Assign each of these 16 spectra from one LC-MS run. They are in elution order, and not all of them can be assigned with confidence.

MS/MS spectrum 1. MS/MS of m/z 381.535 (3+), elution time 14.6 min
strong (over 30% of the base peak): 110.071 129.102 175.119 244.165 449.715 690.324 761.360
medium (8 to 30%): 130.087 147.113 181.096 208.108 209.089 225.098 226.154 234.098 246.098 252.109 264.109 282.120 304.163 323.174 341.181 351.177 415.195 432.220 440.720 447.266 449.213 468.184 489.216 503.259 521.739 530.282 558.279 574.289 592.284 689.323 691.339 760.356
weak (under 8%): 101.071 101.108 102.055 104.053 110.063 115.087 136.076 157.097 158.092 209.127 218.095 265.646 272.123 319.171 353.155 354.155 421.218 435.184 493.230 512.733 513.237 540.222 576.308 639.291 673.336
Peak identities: nothing assigned
ID: unassigned

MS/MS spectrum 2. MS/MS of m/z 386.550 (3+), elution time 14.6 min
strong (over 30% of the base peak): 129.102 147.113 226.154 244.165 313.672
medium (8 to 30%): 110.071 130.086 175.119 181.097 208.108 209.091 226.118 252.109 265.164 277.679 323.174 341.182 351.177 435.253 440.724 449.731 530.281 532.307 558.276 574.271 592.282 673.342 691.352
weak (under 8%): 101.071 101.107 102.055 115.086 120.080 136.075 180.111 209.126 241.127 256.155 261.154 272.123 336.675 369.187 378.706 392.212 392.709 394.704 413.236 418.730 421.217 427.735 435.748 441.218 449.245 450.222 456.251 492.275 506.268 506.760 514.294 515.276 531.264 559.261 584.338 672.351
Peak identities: nothing assigned
ID: unidentified

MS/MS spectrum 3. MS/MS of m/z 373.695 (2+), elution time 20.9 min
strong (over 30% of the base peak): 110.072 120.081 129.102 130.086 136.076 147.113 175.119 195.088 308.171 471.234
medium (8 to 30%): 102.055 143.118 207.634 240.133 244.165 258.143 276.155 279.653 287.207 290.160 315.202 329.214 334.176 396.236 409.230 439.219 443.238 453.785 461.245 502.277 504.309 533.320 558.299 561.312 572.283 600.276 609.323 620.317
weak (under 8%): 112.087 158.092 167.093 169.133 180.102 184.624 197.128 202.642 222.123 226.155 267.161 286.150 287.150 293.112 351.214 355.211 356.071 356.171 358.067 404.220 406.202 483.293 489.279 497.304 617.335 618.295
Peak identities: nothing assigned
ID: no reliable match

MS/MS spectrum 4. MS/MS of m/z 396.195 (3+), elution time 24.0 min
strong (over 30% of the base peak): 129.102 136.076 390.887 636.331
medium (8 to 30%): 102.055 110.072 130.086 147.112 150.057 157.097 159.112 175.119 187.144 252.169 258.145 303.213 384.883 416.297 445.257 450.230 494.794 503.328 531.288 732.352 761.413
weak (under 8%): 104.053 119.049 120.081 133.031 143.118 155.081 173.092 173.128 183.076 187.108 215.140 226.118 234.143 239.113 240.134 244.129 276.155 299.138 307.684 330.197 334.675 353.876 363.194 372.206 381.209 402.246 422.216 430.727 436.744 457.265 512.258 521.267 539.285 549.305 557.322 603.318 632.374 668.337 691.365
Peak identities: [(102.055, "immonium E"), (129.102, "y1-H2O"), (130.086, "y1-NH3"), (136.076, "immonium Y"), (147.112, "y1"), (258.145, "y2-H2O"), (276.155, "y2"), (299.138, "a2"), (422.216, "y7-NH3++"), (430.727, "y7++"), (512.258, "y8++"), (732.352, "y6")]
ID: YYKENNVEK (prob. 0.98)
Another precursor seems to contribute: EAVKEESIKR/3 at m/z 396.89, with y1 175.119, y2 303.213, y3 416.297, y4 503.328, y5 632.374, y6 761.413

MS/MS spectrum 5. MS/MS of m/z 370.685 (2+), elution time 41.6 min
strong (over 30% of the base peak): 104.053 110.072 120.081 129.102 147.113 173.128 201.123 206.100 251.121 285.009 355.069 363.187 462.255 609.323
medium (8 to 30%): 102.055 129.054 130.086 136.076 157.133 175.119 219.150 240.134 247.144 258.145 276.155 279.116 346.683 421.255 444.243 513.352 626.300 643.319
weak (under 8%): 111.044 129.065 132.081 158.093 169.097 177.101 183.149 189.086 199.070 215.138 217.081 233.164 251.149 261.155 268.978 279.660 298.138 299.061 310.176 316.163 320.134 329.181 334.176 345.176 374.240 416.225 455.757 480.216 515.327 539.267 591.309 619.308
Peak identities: nothing assigned
ID: no peptide assigned

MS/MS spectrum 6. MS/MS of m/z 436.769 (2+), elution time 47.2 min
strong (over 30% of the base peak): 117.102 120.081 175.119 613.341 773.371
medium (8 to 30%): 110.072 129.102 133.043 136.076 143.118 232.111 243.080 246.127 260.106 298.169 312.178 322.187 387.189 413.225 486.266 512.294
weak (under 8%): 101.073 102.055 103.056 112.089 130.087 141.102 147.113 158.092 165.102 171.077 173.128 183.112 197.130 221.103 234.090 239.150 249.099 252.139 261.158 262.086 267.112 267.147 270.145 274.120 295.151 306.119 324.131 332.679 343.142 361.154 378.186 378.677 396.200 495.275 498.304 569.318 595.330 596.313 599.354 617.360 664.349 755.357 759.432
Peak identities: [(102.055, "immonium E"), (158.092, "y1-NH3"), (175.119, "y1"), (239.150, "b2-NH3"), (486.266, "y4-H2O"), (498.304, "b4"), (599.354, "y5-H2O"), (617.360, "y5")]
ID: VRIEISR (prob. 0.60)

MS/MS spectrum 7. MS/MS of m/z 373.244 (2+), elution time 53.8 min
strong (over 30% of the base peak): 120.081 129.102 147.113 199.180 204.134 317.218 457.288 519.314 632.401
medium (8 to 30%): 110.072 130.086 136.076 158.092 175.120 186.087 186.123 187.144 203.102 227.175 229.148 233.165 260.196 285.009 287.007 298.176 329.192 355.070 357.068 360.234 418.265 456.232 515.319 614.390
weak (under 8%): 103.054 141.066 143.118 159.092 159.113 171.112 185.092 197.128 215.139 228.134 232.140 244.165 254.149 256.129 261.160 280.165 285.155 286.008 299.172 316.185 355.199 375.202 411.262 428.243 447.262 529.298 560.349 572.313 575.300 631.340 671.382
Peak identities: [(129.102, "y1-H2O"), (130.086, "y1-NH3"), (147.113, "y1"), (186.123, "y2-H2O"), (199.180, "a2"), (204.134, "y2"), (227.175, "b2"), (298.176, "int. LTT-H2O"), (316.185, "int. LTT"), (317.218, "y3"), (411.262, "b4-H2O"), (418.265, "y4"), (519.314, "y5"), (614.390, "y6-H2O"), (632.401, "y6")]
ID: LLTTIGK (prob. 0.95)
Another precursor seems to contribute: FLNAVDPGRK/3 at m/z 372.88, with b2 261.160, y3 360.234, b3 375.202, y4 457.288, y5 572.313, y6 671.382

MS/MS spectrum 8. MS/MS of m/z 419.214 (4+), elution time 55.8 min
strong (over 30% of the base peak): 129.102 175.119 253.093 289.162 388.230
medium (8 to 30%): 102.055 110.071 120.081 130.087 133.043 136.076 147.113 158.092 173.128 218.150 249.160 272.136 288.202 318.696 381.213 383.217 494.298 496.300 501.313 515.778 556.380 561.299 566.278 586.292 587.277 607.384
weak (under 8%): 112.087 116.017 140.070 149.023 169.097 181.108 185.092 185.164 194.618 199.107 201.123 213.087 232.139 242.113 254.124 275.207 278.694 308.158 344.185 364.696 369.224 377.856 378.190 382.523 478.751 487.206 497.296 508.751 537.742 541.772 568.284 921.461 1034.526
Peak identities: nothing assigned
ID: unidentified

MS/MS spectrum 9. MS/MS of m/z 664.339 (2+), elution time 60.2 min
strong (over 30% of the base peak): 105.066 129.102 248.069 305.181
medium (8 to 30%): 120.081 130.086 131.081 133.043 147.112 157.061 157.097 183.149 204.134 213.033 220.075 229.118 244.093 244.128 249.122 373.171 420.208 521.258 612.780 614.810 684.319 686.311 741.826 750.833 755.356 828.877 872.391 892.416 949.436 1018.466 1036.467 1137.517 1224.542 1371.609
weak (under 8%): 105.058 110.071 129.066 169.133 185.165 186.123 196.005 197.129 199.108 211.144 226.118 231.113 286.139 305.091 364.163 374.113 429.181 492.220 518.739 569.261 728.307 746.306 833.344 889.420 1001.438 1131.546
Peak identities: [(129.102, "y1-H2O"), (130.086, "y1-NH3"), (147.112, "y1"), (169.133, "a2"), (197.129, "b2"), (614.810, "y11++"), (872.391, "y8-NH3"), (889.420, "y8"), (1001.438, "y9-NH3"), (1018.466, "y9"), (1131.546, "y10")]
ID: VPLEVQEADEAK (prob. 0.80)
Another precursor seems to contribute: SC[Carbamidomethyl]SGVEFSTSGHAYTDTGK/3 at m/z 664.29, with y2 204.134, b2 248.069, y3 305.181, y4 420.208, y5 521.258, y6 684.319, y7 755.356, y8 892.416, y9 949.436, y10 1036.467, y11 1137.517, y12 1224.542, y13 1371.609

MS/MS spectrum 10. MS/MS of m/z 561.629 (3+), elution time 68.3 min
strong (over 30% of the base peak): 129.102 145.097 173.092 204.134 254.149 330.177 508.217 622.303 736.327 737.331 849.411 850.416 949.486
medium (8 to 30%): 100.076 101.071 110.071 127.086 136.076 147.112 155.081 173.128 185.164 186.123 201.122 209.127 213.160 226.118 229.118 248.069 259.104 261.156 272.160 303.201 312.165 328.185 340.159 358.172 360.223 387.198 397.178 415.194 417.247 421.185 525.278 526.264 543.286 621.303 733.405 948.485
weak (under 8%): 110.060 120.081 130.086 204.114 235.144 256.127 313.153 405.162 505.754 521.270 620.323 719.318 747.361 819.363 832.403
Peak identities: nothing assigned
ID: unknown
Part of the spectrum fits: ATVLDLSC[Carbamidomethyl]NK/2 at m/z 560.79, with y1 147.112, b2 173.092, y2 261.156, b3 272.160, y3 421.185, y4 508.217, y5 621.303, y6 736.327, y7 849.411, y8 948.485

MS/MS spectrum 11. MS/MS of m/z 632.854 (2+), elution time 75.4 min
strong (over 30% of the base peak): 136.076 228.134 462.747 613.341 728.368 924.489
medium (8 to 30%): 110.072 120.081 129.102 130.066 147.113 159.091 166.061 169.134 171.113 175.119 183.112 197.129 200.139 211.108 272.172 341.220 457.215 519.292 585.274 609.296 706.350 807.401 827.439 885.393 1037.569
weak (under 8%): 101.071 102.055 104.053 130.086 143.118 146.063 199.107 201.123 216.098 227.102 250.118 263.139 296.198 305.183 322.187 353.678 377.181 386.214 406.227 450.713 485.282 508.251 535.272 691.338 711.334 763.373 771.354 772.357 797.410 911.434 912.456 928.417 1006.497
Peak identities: nothing assigned
ID: no reliable match
Part of the spectrum fits: NRADQWNVNYVETSAK/3 at m/z 632.31, with y1 147.113, y3 305.183, y4 406.227, b4 457.215, y5 535.272, b5 585.274, b6 771.354, b7 885.393

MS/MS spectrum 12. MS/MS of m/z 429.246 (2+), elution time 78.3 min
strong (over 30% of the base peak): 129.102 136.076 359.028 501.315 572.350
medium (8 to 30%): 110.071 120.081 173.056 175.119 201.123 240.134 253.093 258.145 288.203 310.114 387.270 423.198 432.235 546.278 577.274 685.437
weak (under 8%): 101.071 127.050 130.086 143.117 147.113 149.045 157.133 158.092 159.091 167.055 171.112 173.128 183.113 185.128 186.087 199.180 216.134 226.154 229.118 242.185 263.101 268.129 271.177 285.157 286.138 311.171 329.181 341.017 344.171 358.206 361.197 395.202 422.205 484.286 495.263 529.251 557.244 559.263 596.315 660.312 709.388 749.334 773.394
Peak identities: nothing assigned
ID: no peptide assigned
Part of the spectrum fits: DHGLPGYNAWR/3 at m/z 429.21, with y1 175.119, b2 253.093, b3 310.114, y2 361.197, b4 423.198, y3 432.235, y4 546.278, b6 577.274

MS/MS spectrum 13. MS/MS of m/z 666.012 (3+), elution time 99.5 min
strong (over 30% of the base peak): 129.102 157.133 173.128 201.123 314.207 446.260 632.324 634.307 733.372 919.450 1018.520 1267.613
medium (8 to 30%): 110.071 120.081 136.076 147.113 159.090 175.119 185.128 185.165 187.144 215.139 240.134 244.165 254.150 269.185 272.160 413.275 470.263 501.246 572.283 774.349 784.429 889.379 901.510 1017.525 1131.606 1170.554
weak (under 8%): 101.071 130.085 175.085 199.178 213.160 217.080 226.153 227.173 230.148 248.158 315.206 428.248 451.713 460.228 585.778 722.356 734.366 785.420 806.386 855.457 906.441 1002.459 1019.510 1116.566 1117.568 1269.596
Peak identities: nothing assigned
ID: none found

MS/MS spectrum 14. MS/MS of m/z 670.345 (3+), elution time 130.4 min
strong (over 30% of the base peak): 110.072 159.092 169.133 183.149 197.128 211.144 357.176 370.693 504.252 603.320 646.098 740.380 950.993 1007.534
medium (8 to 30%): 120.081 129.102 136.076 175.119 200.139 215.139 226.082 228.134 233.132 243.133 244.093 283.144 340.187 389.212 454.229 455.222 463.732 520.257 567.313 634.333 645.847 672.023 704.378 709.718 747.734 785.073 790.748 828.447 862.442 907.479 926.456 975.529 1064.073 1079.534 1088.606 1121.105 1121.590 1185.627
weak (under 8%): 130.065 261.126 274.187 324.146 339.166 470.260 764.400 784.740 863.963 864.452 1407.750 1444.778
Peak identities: nothing assigned
ID: no confident match

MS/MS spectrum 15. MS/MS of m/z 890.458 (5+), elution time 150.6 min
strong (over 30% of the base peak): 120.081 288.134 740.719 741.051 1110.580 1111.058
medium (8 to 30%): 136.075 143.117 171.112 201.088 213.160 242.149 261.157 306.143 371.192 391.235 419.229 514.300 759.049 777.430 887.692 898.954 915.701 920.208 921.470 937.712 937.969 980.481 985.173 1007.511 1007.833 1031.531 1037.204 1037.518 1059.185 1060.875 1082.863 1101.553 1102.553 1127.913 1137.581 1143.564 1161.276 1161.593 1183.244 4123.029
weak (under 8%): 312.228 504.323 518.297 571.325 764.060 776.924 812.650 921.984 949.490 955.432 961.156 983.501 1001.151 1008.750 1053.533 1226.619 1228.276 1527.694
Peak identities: nothing assigned
ID: unknown

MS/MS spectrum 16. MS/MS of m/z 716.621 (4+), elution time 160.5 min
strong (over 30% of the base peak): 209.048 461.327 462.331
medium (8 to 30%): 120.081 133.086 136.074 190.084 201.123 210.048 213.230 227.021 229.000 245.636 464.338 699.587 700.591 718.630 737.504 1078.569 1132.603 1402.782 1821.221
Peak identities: nothing assigned
ID: unassigned

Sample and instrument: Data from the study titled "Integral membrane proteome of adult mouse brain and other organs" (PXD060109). The specimen is from Mus musculus. Label-free quantitative proteomics of integral membrane fractions from brain and other organs of adult wild-type mice, used to compare the abundance of calcium transport systems (PMCA, NCX, SERCA) across tissues. There is one run per tissue. Recorded for this sample: genotype: wild type; material: spleen; extract: integral membrane fraction (carbonate-extracted); time: adult. The proteins underwent trypsin digestion.